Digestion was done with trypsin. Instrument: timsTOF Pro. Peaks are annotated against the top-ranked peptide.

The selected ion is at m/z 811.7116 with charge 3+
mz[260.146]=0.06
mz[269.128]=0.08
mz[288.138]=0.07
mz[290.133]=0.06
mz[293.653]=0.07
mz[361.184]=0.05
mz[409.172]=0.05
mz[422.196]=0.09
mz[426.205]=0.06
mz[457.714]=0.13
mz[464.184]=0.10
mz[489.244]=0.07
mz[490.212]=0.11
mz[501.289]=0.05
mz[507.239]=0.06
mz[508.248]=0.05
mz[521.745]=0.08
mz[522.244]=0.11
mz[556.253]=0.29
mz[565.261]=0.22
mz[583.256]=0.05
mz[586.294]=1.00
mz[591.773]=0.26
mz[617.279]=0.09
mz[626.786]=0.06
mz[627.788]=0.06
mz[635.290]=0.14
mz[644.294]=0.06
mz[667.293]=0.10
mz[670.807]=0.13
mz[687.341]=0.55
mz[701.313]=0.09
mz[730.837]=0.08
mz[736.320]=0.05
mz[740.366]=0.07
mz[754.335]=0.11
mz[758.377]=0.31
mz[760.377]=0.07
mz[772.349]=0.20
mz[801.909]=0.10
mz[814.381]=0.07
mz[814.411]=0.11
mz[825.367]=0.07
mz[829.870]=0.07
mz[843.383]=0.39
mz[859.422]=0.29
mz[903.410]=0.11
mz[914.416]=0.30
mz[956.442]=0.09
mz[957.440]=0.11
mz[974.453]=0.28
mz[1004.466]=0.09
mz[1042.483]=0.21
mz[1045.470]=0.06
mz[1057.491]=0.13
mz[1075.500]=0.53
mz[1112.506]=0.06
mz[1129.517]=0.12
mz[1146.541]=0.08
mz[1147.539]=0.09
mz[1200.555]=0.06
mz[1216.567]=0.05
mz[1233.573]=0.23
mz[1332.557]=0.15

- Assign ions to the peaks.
  586.294 is y6, 687.341 is y7, 1075.500 is y11, 843.383 is b9, 758.377 is y8, 914.416 is b10, 859.422 is y9, 974.453 is y10, 1233.573 is y13, 565.261 is y12-NH3++, 1042.483 is b11, 772.349 is b8, 1057.491 is y11-H2O, 1129.517 is b12, 754.335 is b8-H2O, 957.440 is y10-NH3, 617.279 is y13++, 701.313 is b7, 956.442 is y10-H2O, 1147.539 is y12 M+1, 1004.466 is y22++, 1146.541 is y12, 825.367 is b9-H2O, 293.653 is y6++, 489.244 is y5, 740.366 is y8-H2O, 1200.555 is b13, 426.205 is b4, 644.294 is y14-NH3++, 1112.506 is b12-NH3, 409.172 is b4-NH3, 1216.567 is y13-NH3, 361.184 is y3

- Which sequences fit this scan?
    APEQSSTAAAQSASATDTATPGAADR [almost certain, 98%]

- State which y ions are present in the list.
  y3, y5, y6, y7, y8, y9, y10, y11, y12, y13 and y22.